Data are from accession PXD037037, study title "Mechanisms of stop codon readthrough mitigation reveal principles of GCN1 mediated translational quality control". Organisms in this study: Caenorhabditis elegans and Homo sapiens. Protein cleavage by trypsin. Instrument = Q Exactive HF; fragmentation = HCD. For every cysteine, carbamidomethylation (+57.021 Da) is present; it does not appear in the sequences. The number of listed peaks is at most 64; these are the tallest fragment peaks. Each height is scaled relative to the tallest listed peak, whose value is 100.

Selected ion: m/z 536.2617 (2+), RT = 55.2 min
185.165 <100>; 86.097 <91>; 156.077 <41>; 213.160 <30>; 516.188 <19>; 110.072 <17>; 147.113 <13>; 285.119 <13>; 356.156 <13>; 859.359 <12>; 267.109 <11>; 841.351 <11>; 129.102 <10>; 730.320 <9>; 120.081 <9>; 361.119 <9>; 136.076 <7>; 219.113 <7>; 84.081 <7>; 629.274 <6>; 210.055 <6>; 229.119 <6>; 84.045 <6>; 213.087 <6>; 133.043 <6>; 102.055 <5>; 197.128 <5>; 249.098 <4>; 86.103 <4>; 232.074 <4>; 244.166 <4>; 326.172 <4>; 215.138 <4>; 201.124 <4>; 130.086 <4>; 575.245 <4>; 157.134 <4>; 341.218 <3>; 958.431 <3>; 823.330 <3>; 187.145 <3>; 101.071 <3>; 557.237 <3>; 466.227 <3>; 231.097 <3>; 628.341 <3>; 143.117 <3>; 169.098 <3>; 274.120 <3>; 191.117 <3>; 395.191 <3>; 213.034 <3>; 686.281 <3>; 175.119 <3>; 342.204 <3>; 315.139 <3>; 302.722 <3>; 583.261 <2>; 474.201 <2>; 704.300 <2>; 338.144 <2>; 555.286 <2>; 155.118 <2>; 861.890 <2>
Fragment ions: 156.077 -> y1 +H, 285.119 -> y2 +E, 356.156 -> y3 +A, 516.188 -> y4 +C, 629.274 -> y5 +L, 315.139 -> y5^2+, 730.320 -> y6 +T, 859.359 -> y7 +E, 958.431 -> y8 +V, 213.160 -> b2 +LV, 342.204 -> b3 +E, 267.109 -> y2-H2O, 338.144 -> y3-H2O, 841.351 -> y7-H2O, 185.165 -> a2, 187.145 -> internal TL-CO, 197.128 -> internal TL-H2O, 201.124 -> internal VE-CO, 213.087 -> internal ET-H2O, 215.138 -> internal TL, 229.119 -> internal VE, 231.097 -> internal ET, 232.074 -> internal CA, 274.120 -> internal LC, 361.119 -> internal CAE, 474.201 -> internal LCAE, 84.045 -> immonium E-H2O, 86.097 -> immonium L/I, 102.055 -> immonium E, 110.072 -> immonium H, 133.043 -> immonium C(cam)
Candidates:
#1 LVETLCAEH, 0.99
Modified residues: only the fixed ones; Formula: C45H74N12O16S; Calculated mass: 1070.5066 Da; Precursor error: +2.1 ppm; Bond coverage: 8 of 8; Source protein: Small ribosomal subunit protein eS12 (rps-12, P49196)